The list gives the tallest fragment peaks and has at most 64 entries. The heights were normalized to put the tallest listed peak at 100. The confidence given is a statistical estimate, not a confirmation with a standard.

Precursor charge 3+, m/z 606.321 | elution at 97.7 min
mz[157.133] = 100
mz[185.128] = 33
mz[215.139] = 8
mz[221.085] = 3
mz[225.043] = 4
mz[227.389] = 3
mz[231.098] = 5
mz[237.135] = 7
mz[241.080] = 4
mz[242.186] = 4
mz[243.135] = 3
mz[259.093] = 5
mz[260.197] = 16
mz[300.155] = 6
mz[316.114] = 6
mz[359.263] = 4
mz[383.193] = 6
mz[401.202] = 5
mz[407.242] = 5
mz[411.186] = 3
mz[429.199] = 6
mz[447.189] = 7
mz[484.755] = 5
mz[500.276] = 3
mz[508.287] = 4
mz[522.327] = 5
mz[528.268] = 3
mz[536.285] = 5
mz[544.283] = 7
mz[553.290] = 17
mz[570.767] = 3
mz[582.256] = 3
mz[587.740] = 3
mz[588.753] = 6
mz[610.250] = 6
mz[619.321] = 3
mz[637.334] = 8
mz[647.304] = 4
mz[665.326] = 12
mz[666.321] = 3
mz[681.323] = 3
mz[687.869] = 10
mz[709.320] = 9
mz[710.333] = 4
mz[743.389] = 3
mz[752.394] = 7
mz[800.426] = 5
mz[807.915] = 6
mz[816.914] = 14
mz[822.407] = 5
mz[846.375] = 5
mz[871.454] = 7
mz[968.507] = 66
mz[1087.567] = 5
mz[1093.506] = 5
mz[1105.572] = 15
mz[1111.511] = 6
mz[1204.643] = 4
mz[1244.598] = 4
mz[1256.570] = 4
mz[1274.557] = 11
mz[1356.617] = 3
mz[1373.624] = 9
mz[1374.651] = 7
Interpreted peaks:
  260.197 y2 +LK
  359.263 y3 +V
  522.327 y4 +Y
  800.426 y6 +YD
  871.454 y7 +A
  968.507 y8 +P
  484.755 y8 2+
  1105.572 y9 +H
  553.290 y9 2+
  1204.643 y10 +V
  687.869 y12 2+ +GL
  752.394 y13 2+ +E
  816.914 y14 2+ +E
  185.128 b2 +AL
  242.186 y2-H2O
  1087.567 y9-H2O
  544.283 y9-H2O 2+
  743.389 y13-H2O 2+
  807.915 y14-H2O 2+
  157.133 a2
  215.139 internal LE-CO
  231.098 internal EE-CO
  237.135 internal VH
  241.080 internal EE-H2O
  243.135 internal LE
  259.093 internal EE
  300.155 internal EGL
  316.114 internal EEG
  407.242 internal GLVH
  429.199 internal LEEG
  447.189 internal PAYD
  610.250 internal PAYDY
  709.320 internal PAYDYV
Top candidate: ALEEGLVHPAYDYVLK 0.99
Matched intensity: 73%
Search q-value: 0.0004
Neutral mass: 1815.941 Da
Order not fixed by the main ion series: A1-L2, G5-L6, Y11-D12, L15-K16

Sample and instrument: organism=Streptococcus pneumoniae D39. Sample conditions: strain: D39; material: cell lysate; medium: C+Y medium; time: exponential phase (OD600 0.2); extract: GFP-Trap pull-down. Enzyme: trypsin. Instrument used: Orbitrap Exploris 480.